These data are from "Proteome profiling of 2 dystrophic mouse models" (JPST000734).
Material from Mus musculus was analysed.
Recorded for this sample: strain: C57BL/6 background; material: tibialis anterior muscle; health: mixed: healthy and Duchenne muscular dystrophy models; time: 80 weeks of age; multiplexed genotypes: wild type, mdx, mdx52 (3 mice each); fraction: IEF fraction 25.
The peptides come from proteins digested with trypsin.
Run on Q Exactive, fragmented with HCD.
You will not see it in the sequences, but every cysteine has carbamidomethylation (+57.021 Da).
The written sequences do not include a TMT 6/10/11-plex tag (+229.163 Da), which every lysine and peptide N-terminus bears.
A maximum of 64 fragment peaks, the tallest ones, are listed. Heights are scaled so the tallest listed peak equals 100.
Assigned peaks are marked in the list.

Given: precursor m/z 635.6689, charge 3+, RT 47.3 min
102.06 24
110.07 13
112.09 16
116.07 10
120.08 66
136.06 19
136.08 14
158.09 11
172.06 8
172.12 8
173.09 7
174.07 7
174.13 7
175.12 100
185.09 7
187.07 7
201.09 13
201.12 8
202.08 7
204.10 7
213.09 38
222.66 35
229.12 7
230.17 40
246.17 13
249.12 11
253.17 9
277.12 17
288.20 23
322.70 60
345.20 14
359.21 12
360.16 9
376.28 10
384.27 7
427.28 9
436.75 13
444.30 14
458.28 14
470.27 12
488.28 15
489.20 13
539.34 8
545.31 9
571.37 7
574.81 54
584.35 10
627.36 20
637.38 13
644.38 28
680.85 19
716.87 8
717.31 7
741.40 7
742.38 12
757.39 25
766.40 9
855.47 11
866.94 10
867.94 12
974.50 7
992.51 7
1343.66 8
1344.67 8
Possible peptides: unassigned